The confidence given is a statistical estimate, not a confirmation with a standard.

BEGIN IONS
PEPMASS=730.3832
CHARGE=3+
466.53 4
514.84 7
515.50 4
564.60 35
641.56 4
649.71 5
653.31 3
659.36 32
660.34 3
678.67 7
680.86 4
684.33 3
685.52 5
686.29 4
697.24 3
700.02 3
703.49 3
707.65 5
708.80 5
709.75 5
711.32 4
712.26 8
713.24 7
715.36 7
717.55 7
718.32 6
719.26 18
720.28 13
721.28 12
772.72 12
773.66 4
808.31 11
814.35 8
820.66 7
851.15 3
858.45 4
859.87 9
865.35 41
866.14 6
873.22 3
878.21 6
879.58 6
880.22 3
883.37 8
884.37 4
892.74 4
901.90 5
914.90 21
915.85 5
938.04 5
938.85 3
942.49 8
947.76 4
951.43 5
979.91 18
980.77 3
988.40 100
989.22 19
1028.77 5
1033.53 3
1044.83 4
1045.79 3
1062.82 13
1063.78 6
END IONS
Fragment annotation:
988.40,y17^2
865.35,y15^2 or b15^2
564.60,y9^2
659.36,y17^3
914.90,y16^2
772.72,y13^2
808.31,y14^2
Sequence: TIFVNAVM(+15.99)GLVPHFWQGTR
Estimated confidence: firm, 98%
Modifications: oxidation on M8; Monoisotopic mass: 2188.1252 Da; Precursor error: +1.2 ppm; Intensity explained: 42%; Cleavages seen: 5 of 18; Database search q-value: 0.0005; Measured neutral mass: 2188.128 Da; Residues the ladder does not order: T1-I2, V4-N5, V7-L10, V11-R19

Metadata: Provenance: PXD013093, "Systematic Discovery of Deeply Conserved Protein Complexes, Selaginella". Sampled organism(s): Selaginella moellendorffii. Sample conditions: run type: fraction series; material: green tissue; extract: native protein extract, size exclusion chromatography; fraction: SEC fraction 23. The digest was prepared with trypsin. Analysis was carried out on Orbitrap Fusion Lumos. Fragments were measured at unit resolution, so match them within 0.5 m/z.